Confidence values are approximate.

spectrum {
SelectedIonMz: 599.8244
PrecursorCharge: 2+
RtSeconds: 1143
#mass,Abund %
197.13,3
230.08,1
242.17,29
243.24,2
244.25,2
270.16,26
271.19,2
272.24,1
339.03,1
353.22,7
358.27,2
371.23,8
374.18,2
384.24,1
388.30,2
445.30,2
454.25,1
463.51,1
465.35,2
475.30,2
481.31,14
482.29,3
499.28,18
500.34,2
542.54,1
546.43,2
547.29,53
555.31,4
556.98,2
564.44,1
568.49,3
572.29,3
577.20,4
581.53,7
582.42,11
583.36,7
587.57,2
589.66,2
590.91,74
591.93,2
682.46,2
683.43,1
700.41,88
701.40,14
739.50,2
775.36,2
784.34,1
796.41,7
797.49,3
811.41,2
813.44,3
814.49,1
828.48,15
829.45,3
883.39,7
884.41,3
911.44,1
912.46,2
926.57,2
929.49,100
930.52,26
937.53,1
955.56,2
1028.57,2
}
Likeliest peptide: [Carbamidomethyl]-LVTQPGTSNPK, probability 75%
Annotation: 242.17 [a(2)], 270.16 [b(2)], 353.22 [b(3)-H2O], 358.27 [y(3)], 371.23 [b(3)], 465.35 [y(9)^2], 481.31 [b(4)-H2O], 499.28 [b(4)], 500.34 [b(4)+i], 590.91 [precursor-H2O^2], 700.41 [y(7)], 701.40 [y(7)+i], 811.41 [y(8)-NH3], 813.44 [a(8)], 828.48 [y(8)], 829.45 [y(8)+i], 929.49 [y(9)], 930.52 [y(9)+i], 1028.57 [y(10)]

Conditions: The sample was sourced from Mycobacterium tuberculosis variant bovis BCG. Conditions of this sample: strain: BCG; material: membrane vesicles; extract: SDS-PAGE in-gel tryptic digest. Cleaved with trypsin. Data acquired on LTQ Orbitrap Velos Pro. The fragment scans are low resolution (about ±0.5 m/z).